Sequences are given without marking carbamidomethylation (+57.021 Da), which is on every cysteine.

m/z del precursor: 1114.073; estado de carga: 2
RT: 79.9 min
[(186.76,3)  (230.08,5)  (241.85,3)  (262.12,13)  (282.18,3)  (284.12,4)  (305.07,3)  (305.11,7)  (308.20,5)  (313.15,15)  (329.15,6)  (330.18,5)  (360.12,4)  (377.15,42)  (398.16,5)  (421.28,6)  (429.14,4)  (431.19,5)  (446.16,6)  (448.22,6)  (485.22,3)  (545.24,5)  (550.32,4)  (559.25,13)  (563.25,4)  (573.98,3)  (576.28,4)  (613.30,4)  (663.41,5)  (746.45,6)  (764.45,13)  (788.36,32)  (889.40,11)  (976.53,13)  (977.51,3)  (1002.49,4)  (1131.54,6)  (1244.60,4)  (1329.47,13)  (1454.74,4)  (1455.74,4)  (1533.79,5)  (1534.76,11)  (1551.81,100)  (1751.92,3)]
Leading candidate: FNDVSIPPLIELTPDNWEK (prob. 99%)
Chemical formula: C103H155N23O32
Theoretical neutral mass: 2226.1208 Da
Cleavages seen: 12 of 18
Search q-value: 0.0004
Protein match: Thioredoxin domain-containing protein (SMACR_01003, A0A8S8ZHF7)
Species: Sordaria macrospora
Neutral mass: 2226.131 Da
Order taken from the database: F1-N2, P8-L9, P14-D15, N16-K19
Identified fragments:
internal-ND	230.08
b2	262.12
internal-IPP	308.20
internal-NDV	329.15
b3-NH3	360.12
b3	377.15
internal-IPPL	421.28
b5-H2O	545.24
internal-PPLIE	550.32
y4-NH3	559.25
b5	563.25
y4	576.28
internal-PPLIEL	663.41
y6	788.36
y7	889.40
y8	1002.49
y9	1131.54
y10	1244.60
y12	1454.74
y12 isotope	1455.74
y13-H2O	1533.79
y13-NH3	1534.76
y13	1551.81
y15	1751.92

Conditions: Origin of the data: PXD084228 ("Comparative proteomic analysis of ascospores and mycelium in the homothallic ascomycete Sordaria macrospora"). The material is from Sordaria macrospora. Conditions of this sample: genotype: wild type; medium: SWG medium. Protease: trypsin. The measurements used Q Exactive HF as the mass spectrometer and HCD for fragmentation.